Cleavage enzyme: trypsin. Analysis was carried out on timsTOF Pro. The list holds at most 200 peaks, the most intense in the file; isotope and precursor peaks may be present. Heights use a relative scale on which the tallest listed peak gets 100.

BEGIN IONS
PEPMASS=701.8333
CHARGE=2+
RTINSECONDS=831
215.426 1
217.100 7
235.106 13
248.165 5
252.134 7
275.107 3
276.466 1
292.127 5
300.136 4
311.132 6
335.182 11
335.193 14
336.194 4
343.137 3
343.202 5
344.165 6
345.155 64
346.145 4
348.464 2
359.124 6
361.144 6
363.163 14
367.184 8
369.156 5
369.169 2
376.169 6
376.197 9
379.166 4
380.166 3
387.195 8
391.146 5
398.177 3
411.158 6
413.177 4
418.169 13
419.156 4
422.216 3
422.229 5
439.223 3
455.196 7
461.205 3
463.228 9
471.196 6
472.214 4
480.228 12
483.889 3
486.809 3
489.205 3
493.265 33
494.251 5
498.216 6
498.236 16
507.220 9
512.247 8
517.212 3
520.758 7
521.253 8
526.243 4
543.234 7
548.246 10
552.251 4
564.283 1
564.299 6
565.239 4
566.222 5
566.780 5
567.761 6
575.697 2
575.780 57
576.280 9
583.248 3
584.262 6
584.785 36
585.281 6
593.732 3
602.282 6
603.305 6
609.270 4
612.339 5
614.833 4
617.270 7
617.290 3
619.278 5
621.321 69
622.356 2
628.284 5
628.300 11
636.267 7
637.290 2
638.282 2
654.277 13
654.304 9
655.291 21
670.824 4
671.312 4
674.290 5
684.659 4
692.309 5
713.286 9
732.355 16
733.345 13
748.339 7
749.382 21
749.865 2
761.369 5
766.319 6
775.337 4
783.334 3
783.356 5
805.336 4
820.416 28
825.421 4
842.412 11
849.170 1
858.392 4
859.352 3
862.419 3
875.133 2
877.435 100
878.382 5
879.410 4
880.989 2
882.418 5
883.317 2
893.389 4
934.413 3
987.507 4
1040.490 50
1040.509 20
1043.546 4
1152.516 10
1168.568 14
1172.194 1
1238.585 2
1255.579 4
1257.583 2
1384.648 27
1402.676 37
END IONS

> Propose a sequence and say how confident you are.
FSQYGAQGAASSTK (99%)

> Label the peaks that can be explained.
217.10 = b2-H2O, 235.11 = b2, 248.17 = y2, 292.13 = int. QY, 335.19 = y3, 336.19 = y3 M+1, 345.16 = b3-H2O, 346.15 = b3-NH3, 363.16 = b3, 422.23 = y4, 439.22 = y10++, 493.27 = y5, 512.25 = y11-NH3++, 520.76 = y11++, 564.30 = y6, 565.24 = b5-H2O, 566.22 = b5-NH3, 575.78 = y12-H2O++, 576.28 = y12-H2O++ M+1, 583.25 = b5, 584.79 = y12++, 603.31 = y7-H2O, 621.32 = y7, 628.30 = y13++, 636.27 = b6-H2O, 654.28 = b6, 732.36 = y8-NH3, 749.38 = y8, 820.42 = y9, 877.44 = y10, 893.39 = b9-NH3, 1040.51 = y11, 1168.57 = y12, 1238.59 = y13-NH3, 1255.58 = y13

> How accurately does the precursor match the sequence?
By calculation the m/z is 701.8335, which means an error of -0.3 ppm.

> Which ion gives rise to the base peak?
It is y10 at m/z 877.435: the last 10 residues (GAQGAASSTK), charge 1+.